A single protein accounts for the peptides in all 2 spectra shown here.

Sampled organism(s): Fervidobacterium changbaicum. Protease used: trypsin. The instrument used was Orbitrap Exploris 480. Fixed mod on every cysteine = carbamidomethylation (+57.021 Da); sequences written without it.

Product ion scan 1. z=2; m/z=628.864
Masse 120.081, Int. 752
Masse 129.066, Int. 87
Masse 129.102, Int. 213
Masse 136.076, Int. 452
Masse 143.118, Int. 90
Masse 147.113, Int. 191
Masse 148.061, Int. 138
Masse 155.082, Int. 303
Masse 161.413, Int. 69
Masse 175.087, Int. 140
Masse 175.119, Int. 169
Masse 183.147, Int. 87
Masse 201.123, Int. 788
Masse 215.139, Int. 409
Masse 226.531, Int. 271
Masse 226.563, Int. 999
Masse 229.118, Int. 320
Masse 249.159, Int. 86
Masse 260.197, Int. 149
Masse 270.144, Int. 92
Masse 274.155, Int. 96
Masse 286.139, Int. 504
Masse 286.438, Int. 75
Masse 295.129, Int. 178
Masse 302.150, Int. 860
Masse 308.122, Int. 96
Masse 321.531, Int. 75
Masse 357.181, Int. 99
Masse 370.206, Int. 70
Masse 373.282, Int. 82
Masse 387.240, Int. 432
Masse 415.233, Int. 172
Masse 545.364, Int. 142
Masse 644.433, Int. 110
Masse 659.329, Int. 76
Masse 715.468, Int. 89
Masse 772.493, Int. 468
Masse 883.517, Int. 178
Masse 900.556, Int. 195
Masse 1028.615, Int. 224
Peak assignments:
147.113,y1
260.197,y2
373.282,y3
545.364,y5
644.433,y6
715.468,y7
772.493,y8
900.556,y9
1028.615,y11
229.118,b2
286.139,b3
357.181,b4
129.102,y1-H2O
883.517,y9-NH3
201.123,a2
370.206,internal LGAQ
Match: DLGAQGAVTALLK
Certainty: firm

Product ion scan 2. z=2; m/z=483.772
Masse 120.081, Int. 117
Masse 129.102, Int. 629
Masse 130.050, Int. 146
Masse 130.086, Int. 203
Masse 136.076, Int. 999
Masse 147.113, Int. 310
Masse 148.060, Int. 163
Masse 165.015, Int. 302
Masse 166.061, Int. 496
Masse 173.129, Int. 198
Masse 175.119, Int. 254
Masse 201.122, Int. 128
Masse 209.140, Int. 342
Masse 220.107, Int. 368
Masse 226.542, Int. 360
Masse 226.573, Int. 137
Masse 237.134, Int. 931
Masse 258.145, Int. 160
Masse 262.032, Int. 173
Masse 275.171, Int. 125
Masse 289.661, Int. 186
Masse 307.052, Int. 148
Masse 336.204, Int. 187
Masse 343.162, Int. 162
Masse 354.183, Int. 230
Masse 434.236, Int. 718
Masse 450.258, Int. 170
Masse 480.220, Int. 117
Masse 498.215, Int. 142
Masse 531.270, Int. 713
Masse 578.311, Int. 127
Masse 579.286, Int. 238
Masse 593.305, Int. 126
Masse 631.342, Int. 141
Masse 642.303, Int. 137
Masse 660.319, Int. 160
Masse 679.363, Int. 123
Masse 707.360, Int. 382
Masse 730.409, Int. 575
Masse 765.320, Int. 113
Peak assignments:
147.113,y1
275.171,y2
631.342,y5
730.409,y6
434.236,y7²⁺
237.134,b2
336.204,b3
579.286,b5
129.102,y1-H2O
130.086,y1-NH3
258.145,y2-NH3
209.140,a2
343.162,internal VEN
480.220,internal HVEN
Match: VHVENLQK
Certainty: firm

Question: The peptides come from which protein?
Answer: Formate--tetrahydrofolate ligase (fhs, A0ABX5QRS8).

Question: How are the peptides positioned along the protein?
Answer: DLGAQGAVTALLK (239-251), VHVENLQK (364-371).

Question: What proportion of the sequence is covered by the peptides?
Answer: Coverage: 21 of 555 residues, 4%.